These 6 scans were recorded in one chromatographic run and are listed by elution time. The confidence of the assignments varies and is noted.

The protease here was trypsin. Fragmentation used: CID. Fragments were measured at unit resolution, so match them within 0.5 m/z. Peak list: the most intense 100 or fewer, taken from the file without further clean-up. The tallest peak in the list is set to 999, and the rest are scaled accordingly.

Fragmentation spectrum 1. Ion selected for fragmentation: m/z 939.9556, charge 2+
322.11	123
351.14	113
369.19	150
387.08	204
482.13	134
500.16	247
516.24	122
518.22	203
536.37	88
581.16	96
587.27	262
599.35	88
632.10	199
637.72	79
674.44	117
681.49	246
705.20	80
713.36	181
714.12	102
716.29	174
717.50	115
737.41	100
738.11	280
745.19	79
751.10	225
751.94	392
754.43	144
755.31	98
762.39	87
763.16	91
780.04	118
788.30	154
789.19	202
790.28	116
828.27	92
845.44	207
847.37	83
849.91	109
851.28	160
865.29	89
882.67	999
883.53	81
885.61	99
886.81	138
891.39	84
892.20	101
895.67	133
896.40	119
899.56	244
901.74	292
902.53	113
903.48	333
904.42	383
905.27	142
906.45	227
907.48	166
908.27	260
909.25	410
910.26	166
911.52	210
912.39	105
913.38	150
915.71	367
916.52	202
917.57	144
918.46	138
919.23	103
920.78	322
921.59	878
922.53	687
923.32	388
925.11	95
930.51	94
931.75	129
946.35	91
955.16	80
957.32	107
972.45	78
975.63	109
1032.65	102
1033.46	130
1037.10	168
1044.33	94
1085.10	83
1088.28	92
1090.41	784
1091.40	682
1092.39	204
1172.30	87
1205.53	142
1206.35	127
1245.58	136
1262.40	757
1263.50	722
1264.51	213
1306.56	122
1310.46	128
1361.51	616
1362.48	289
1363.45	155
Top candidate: DSTTIVGDGSTQ[Deamidated]EAVNKR
P(correct): 0.95
Formula: C75H127N23O33
Monoisotopic mass: 1877.8967 Da
Measured neutral mass: 1877.897 Da
Order not shown by the fragments: S2-I5, V15-R18
Peaks accounted for:
387.08,b4-H2O
500.16,b5-H2O
516.24,y4
518.22,b5
587.27,y5
716.29,y6
789.19,b8
790.28,b8 M+1
828.27,b9-H2O or y7-NH3
845.44,y7
882.67,y17++
946.35,y8
1033.46,y9
1090.41,y10
1091.40,y10 M+1
1205.53,y11
1206.35,y11 M+1
1262.40,y12
1263.50,y12 M+1
1361.51,y13
1362.48,y13 M+1

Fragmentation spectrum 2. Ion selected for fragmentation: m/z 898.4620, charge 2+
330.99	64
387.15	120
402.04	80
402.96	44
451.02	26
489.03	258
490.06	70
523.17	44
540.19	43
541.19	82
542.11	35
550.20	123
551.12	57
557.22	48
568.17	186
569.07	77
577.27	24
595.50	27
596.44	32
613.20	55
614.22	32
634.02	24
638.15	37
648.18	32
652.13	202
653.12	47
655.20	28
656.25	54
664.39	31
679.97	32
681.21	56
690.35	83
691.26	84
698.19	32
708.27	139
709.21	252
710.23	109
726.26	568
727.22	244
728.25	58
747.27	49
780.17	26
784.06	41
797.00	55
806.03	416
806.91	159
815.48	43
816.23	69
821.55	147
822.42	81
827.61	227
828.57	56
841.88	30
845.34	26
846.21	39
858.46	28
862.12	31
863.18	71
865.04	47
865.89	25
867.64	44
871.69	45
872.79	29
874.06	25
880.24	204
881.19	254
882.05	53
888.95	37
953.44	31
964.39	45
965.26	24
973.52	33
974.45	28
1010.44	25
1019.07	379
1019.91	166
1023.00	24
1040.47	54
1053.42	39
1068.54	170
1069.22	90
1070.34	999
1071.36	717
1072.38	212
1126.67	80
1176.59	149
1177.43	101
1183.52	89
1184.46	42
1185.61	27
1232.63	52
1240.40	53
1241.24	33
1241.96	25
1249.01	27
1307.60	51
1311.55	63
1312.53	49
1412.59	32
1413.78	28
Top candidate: ANPTTGAIPQNELNN[Deamidated]LK
P(correct): 0.50
Could also be: ANPTTGAIPQNELN[Deamidated]NLK, probability 0.45
The fragments leave the site open.
Measured neutral mass: 1794.909 Da
Peaks accounted for under the best match:
489.03,y4
490.06,y4 M+1
613.20,b7
708.27,b8-H2O
709.21,b8-NH3
710.23,b8-NH3 M+1
726.26,b8
727.22,b8 M+1
806.03,y15++
845.34,y7
1053.42,y9-NH3
1070.34,y9
1071.36,y9 M+1
1176.59,b12-H2O
1183.52,y10
1184.46,y10 M+1
1307.60,b13
1311.55,y12
1312.53,y12 M+1
1412.59,y13
1413.78,y13 M+1

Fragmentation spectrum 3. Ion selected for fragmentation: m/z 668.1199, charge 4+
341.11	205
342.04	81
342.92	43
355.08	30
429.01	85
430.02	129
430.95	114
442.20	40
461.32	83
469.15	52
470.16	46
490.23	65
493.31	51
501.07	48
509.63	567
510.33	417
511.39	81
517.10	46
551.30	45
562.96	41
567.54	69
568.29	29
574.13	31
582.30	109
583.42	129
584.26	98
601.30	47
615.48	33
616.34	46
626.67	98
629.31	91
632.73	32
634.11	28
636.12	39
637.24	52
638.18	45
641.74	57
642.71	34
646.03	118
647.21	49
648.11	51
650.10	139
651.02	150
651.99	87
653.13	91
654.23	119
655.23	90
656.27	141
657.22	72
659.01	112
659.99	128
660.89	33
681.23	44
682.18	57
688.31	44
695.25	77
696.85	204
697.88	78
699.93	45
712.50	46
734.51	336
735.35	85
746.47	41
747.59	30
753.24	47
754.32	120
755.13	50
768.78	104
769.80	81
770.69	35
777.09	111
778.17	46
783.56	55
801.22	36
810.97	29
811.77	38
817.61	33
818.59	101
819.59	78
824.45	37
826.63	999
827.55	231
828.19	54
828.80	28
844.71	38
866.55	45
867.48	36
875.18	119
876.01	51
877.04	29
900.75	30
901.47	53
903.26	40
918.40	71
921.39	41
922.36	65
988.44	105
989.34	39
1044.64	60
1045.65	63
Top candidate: AVEKPIYN[Deamidated]HVTGLLDPPELIQPPK
P(correct): 0.75
Measured neutral mass: 2668.450 Da
Peaks accounted for:
341.11,y3
461.32,y8++
509.63,y9++
582.30,y5
656.27,b12++
696.85,b19+++
734.51,b20+++
768.78,b14++
824.45,y7
826.63,b15++
875.18,b16++
988.44,b18++

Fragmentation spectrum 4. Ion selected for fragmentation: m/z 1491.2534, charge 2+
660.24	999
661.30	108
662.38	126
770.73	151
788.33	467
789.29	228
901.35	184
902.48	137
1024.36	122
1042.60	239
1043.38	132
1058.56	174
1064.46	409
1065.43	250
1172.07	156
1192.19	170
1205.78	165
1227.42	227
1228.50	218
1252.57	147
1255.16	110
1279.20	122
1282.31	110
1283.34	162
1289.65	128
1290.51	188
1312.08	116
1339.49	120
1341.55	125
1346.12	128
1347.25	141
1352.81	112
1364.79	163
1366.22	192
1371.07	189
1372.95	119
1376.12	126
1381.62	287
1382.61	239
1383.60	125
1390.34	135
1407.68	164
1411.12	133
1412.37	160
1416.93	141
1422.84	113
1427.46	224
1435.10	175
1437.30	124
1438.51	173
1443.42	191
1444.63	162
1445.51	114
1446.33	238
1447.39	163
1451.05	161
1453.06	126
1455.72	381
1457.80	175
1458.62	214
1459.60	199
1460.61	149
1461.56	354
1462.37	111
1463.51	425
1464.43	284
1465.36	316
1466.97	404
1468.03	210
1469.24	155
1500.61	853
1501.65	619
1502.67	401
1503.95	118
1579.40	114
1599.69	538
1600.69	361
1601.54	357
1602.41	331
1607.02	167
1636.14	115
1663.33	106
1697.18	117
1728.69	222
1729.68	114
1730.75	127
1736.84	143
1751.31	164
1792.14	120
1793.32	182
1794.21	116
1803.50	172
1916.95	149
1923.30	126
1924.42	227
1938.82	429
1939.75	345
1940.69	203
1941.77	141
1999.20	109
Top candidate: SDLVLDVEGNPLEVGSEYYIQPAIGFR via the M+1 peak
P(correct): 0.90
Formula: C135H206N32O44
Monoisotopic mass: 2979.4866 Da
Measured neutral mass: 2980.492 Da (M+1 peak)
Order not shown by the fragments: S1-N10, P11-L12, G15-Y18, P22-R27
Peaks accounted for:
660.24,y6
661.30,y6 M+1
788.33,y7
789.29,y7 M+1
901.35,y8
902.48,y8 M+1
1024.36,b10-H2O
1064.46,y9
1065.43,y9 M+1
1227.42,y10 or y22++
1252.57,b12
1381.62,b13
1382.61,b13 M+1
1500.61,y13
1501.65,y13 M+1
1599.69,y14
1600.69,y14 M+1
1728.69,y15
1729.68,y15 M+1
1938.82,y17
1939.75,y17 M+1

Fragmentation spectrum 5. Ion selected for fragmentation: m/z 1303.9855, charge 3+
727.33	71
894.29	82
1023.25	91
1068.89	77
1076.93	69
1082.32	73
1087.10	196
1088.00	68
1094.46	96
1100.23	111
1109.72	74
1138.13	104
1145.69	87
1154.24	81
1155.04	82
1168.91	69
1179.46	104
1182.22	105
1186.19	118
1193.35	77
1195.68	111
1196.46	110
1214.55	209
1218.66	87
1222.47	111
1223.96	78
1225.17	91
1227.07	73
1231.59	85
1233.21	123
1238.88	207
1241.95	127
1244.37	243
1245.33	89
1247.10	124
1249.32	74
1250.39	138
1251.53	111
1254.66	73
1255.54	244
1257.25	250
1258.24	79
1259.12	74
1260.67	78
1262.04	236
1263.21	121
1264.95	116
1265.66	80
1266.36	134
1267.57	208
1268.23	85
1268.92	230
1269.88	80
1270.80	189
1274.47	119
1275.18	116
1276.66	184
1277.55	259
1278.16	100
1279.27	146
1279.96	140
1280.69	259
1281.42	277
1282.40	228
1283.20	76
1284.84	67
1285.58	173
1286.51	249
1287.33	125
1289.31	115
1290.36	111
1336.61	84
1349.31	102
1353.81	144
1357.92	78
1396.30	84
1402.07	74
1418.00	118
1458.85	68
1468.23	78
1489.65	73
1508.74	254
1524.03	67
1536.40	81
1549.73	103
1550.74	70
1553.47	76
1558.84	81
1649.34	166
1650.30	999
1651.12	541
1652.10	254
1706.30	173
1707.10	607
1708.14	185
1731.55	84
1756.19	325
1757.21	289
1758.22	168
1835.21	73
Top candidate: ELGVVIPVSFFEEANNAHYNSVAIIDADGTDLGLYR via the M+1 peak
P(correct): 0.30
Could also be: ELGVVLPVSFFEEANNAHYNSVAIIDADGTDLGLYR via the M+1 peak, probability 0.30
Mass alone cannot separate the I and L versions.
Measured neutral mass: 3908.935 Da (M+1 peak)
Peaks accounted for under the best match:
894.29,y8 or b9
1138.13,y31+++
1195.68,y11
1357.92,b25++
1706.30,y31++
1756.19,y32++

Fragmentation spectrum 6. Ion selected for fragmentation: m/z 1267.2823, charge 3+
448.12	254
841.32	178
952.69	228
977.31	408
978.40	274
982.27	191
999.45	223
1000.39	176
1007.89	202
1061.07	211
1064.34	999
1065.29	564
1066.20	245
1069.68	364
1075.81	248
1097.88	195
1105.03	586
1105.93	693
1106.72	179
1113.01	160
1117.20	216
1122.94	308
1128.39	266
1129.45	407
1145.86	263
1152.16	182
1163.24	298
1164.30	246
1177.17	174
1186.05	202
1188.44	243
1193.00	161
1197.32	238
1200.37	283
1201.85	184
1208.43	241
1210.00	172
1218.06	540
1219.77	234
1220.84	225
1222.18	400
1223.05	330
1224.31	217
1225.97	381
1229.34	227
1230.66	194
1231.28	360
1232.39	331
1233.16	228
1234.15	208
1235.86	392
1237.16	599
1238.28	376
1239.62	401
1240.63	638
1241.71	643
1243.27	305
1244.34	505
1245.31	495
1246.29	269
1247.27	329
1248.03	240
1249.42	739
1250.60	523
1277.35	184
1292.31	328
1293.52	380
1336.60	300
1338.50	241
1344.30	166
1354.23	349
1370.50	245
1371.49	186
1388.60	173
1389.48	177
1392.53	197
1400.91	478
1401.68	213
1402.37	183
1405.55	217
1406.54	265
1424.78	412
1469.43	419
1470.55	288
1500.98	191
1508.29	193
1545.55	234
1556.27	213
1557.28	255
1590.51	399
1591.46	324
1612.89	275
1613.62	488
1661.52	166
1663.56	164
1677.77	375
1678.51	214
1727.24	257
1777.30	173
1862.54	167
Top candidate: DLPNGGLANVAATVM[Oxidation]NLHGFEAPSDYEPTLIEVVDN via the M+1 peak
P(correct): 0.75
Could also be: DLPN[Deamidated]GGLANVAATVM[Oxidation]NLHGFEAPSDYEPTLIEVVDN, probability 0.05
A deamidated peptide is hard to tell from a heavier isotope of the unmodified one.
Measured neutral mass: 3798.825 Da (M+1 peak)
Peaks accounted for under the best match:
999.45,y9
1000.39,y9 M+1
1069.68,b21++
1105.03,b22++
1122.94,y20++
1128.39,y10
1197.32,b24++
1293.52,b14
1336.60,b26++
1389.48,y25++
1400.91,b27++
1406.54,y12
1424.78,y26++
1556.27,b30++
1590.51,y14
1591.46,y14 M+1
1612.89,b31++
1677.77,b32++
1727.24,b33++